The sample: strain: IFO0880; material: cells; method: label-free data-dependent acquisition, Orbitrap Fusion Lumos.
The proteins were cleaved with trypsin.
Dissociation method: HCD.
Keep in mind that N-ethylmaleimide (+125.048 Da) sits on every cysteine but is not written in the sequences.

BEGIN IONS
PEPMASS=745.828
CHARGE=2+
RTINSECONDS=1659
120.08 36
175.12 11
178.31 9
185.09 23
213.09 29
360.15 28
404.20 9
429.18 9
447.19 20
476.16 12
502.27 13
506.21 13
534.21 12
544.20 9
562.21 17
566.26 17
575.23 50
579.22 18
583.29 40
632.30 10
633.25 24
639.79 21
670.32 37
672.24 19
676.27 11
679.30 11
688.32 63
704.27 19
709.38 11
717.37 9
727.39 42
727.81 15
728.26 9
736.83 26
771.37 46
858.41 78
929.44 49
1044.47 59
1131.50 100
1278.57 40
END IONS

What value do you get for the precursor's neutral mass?
Neutral mass = 2 × (m/z − 1.00728) = 1489.641 Da.

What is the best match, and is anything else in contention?
- DPFSDASTSPSHSR (99%)

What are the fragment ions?
120.08	immonium F
175.12	y1
185.09	a2
213.09	b2
360.15	b3
429.18	b4-H2O
447.19	b4
544.20	b5-H2O
562.21	b5
566.26	y11^2
583.29	y5
633.25	b6
639.79	y12^2
670.32	y6
688.32	y13^2
736.83	prec-H2O^2
771.37	y7
858.41	y8
929.44	y9
1044.47	y10
1131.50	y11
1278.57	y12

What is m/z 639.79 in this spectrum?
The ion at m/z 639.79 is y12^2, corresponding to the last 12 residues (FSDASTSPSHSR), charge 2+.

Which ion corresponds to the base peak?
That peak, m/z 1131.50, is y11: the last 11 residues (SDASTSPSHSR), charge 1+.

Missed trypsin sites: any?
No, none.